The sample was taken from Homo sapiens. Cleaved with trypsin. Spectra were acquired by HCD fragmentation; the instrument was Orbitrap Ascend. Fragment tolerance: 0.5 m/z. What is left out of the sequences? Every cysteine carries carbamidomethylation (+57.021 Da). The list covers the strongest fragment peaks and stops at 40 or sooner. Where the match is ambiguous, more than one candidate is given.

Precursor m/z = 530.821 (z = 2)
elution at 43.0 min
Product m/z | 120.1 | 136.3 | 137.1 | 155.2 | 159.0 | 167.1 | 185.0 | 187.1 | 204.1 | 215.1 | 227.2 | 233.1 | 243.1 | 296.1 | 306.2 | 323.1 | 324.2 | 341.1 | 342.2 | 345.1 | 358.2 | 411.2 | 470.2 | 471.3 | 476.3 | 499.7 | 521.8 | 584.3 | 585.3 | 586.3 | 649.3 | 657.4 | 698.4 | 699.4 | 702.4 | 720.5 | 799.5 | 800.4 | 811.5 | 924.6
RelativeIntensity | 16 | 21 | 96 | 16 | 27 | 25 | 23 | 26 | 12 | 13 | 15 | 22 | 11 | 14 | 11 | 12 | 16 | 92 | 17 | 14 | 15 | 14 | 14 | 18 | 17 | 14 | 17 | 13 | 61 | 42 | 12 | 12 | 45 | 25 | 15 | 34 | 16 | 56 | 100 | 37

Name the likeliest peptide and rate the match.
1. K(+8)ILIEDWK(+8) (0.99)

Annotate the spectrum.
155.2 is y1, 341.1 is y2, 585.3 is y4, 698.4 is y5, 811.5 is y6, 924.6 is y7, 476.3 is b4, 720.5 is b6, 137.1 is y1-H2O, 324.2 is y2-NH3, 233.1 is b2-NH3, 702.4 is b6-H2O, 521.8 is p-H2O++, 159.0 is Imm-W, 699.4 is y5 13C

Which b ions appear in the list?
b4 and b6.

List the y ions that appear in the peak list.
y1, y2, y4, y5, y6 and y7.